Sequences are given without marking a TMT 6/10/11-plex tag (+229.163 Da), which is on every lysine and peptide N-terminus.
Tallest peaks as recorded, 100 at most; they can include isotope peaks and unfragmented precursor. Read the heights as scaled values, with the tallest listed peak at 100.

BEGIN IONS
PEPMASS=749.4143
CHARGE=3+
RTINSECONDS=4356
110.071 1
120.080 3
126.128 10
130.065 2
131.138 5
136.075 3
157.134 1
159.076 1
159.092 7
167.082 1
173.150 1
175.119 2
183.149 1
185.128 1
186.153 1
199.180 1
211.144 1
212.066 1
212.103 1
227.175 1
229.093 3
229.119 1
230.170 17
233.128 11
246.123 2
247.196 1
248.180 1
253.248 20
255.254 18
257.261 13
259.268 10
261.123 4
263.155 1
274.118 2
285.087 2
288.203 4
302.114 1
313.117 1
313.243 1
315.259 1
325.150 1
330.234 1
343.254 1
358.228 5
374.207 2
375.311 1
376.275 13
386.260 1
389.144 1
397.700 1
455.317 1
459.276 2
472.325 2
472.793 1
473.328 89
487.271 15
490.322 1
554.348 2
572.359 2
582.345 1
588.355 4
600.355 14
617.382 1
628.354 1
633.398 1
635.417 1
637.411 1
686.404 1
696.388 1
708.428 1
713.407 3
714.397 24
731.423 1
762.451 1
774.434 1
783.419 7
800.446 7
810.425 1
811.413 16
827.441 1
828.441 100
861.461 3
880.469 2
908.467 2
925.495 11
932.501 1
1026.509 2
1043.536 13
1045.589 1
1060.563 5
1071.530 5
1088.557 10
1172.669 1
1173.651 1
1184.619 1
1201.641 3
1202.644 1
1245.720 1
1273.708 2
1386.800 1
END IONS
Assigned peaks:
mz,ion
376.275,y1 +K
473.328,y2 +P
588.355,y3 +D
774.434,y4 +W
861.461,y5 +S
932.501,y6 +A
1045.589,y7 +L
358.228,b1 +Q
487.271,b2 +E
600.355,b3 +L
714.397,b4 +N
828.441,b5 +N
925.495,b6 +P
1088.557,b7 +Y
1201.641,b8 +L
455.317,y2-H2O
582.345,b3-H2O
696.388,b4-H2O
810.425,b5-H2O
811.413,b5-NH3
908.467,b6-NH3
1071.530,b7-NH3
1184.619,b8-NH3
330.234,a1
459.276,a2
572.359,a3
686.404,a4
800.446,a5
1060.563,a7
1173.651,a8
157.134,internal-LA-CO
159.076,internal-AS
185.128,internal-LA
199.180,internal-LL-CO
212.103,internal-NP
227.175,internal-LL
229.093,internal-NN
233.128,internal-PY-CO
246.123,internal-SW-CO
261.123,internal-PY
274.118,internal-SW
302.114,internal-WD
374.207,internal-PYL
389.144,internal-SWD
136.075,Imm-Y
159.092,Imm-W
230.170,cleaved tag
126.128,reporter
131.138,reporter
1202.644,b8 iso1
Rank 1: QELNNPYLLASWDPK
Assignment confidence: 99%
Close rivals: none close
PTMs: only the fixed ones
Molecular formula: C98[13C]8H162N22[15N]2O29
Monoisotopic mass: 2245.2149 Da
Cleavages seen: 14 of 14
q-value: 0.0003
From protein: Leucine-rich repeat-containing N-terminal plant-type domain-containing protein (KIW84_032388, A0A9D5AYM3)
Position in protein: 62-76
Taxon: Pisum sativum
Precursor neutral mass: 2245.221 Da

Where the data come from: Origin (species): Lathyrus oleraceus subsp. oleraceus. Experimental condition: material: seed protein isolate. Proteins were cut into peptides with trypsin. Instrument for these spectra: Q Exactive.